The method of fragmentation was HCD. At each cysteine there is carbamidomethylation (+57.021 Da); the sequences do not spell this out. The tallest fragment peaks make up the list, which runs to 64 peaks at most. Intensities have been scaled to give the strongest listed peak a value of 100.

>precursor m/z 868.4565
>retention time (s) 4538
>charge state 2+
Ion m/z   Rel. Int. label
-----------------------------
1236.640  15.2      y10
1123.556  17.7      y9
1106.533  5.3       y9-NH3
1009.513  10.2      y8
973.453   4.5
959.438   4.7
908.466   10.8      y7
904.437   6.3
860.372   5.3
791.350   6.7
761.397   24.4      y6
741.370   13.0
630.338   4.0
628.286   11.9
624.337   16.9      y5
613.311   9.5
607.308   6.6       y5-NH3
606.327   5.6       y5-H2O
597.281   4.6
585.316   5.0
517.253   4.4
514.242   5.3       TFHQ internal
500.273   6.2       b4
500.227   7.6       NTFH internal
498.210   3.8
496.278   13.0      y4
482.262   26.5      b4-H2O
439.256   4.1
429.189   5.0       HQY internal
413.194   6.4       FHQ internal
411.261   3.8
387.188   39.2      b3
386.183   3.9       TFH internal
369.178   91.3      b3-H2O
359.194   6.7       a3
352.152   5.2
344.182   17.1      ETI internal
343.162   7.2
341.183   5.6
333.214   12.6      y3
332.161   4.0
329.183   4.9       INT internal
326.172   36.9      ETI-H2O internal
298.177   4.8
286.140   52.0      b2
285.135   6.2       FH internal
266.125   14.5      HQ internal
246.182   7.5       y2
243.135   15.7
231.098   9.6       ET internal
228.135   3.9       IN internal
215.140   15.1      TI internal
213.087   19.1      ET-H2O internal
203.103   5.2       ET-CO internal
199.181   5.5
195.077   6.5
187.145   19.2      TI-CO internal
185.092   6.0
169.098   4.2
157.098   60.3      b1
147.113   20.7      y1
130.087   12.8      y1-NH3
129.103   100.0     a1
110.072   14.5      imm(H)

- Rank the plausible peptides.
  [+43.0058]-IETIINTFHQYSVK [high]

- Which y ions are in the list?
  y1, y2, y3, y4, y5, y6, y7, y8, y9 and y10.